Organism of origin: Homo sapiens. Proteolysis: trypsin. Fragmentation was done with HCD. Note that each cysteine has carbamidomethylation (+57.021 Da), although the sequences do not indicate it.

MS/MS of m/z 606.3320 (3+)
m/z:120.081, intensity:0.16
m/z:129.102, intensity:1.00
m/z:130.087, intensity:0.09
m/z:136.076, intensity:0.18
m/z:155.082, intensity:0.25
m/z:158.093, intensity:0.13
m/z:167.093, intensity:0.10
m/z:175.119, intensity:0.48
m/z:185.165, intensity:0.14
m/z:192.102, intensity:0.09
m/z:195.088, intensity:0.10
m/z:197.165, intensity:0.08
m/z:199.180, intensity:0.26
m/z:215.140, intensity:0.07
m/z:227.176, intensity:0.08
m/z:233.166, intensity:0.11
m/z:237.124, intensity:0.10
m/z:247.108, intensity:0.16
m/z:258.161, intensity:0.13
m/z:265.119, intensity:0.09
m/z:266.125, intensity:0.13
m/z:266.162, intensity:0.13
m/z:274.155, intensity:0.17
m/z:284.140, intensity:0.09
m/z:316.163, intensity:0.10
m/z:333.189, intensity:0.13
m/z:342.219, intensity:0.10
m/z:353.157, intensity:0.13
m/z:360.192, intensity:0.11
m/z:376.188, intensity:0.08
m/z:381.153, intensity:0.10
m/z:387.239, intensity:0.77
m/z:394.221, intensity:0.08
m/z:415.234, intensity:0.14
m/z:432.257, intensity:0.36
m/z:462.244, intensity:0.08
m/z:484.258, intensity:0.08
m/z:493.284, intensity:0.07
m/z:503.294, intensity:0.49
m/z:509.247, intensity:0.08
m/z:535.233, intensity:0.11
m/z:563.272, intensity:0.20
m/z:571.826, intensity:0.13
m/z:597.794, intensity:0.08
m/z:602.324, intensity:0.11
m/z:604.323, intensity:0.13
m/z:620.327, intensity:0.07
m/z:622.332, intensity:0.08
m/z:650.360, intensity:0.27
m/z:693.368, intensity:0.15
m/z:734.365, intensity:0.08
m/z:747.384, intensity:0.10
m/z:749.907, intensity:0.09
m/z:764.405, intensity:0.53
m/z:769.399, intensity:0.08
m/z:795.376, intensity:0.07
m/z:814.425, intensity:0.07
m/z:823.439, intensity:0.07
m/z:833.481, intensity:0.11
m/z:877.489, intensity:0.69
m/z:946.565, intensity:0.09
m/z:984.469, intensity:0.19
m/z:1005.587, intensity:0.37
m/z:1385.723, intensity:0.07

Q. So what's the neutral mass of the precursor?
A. Neutral mass: 1815.974 Da; formula: (m/z − 1.00728) × 3.

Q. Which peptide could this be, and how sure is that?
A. (carb)-KFLDAGHKLNFAVASR, probability 99%

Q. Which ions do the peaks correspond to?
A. y8 (877.49), y7 (764.41), y5 (503.29), y1 (175.12), y9 (1005.59), b3 (432.26), y6 (650.36), imm F (120.08), b12++ (693.37), b3-NH3 (415.23), HK internal (266.16), AGH internal (266.13), y3 (333.19), y1-NH3 (158.09), y10++ (571.83), DAGH internal (381.15), y3-NH3 (316.16), y7-NH3 (747.38), GH-CO internal (167.09), GH internal (195.09), y14++ (749.91), b8-NH3++ (462.24), AGHK internal (394.22), FLD internal (376.19), b7-NH3 (795.38), b12 (1385.72), y15++ (823.44), y15-H2O++ (814.43)